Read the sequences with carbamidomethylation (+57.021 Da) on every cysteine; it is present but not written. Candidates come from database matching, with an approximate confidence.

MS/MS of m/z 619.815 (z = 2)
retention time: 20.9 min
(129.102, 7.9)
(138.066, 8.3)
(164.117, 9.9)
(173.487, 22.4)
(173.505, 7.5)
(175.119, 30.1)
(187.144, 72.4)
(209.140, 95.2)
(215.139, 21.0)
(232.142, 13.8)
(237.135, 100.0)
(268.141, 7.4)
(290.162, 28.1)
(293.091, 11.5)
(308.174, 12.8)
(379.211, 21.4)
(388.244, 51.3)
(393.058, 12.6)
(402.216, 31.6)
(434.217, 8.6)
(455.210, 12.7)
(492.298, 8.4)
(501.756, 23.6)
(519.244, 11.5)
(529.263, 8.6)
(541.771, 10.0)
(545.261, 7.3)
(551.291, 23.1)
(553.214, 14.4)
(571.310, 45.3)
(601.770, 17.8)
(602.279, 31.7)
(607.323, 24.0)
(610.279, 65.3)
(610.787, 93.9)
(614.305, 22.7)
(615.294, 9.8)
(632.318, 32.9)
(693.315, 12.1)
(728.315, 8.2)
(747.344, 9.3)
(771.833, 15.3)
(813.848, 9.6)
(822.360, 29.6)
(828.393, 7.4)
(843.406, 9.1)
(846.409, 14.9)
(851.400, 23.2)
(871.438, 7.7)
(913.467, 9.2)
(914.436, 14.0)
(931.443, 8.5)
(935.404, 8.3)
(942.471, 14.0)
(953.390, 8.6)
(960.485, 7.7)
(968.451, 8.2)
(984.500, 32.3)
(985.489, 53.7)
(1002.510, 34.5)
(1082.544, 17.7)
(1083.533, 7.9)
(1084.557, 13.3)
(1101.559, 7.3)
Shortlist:
1. HVAALDEDRGR | secure, 99%
Mods: none | Intensity explained: 49% | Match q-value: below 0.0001 | Source protein: Hexokinase-3 (Hk3, Q3TRM8) | Position in protein: 255-265 | Protein's organism: Mus musculus | Precursor neutral mass: 1237.615 Da | Order not shown by the fragments: E7-D8
Fragment annotation: 175.119 -> y1; 209.140 -> a2; 232.142 -> y2; 237.135 -> b2; 290.162 -> b3-H2O; 308.174 -> b3; 379.211 -> b4; 388.244 -> y3; 492.298 -> b5; 501.756 -> y9²⁺; 551.291 -> y10²⁺; 607.323 -> b6; 614.305 -> y5-H2O; 615.294 -> y5-NH3; 632.318 -> y5; 747.344 -> y6; 843.406 -> y7-NH3; 851.400 -> b8; 913.467 -> y8-H2O; 914.436 -> y8-NH3; 984.500 -> y9-H2O; 985.489 -> y9-NH3; 1002.510 -> y9; 1084.557 -> y10-NH3; 1101.559 -> y10

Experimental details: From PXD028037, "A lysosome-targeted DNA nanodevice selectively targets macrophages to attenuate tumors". The sample material stems from Mus musculus. Proteins were proteolysed with trypsin. Spectra were recorded on Orbitrap Fusion Lumos using HCD fragmentation.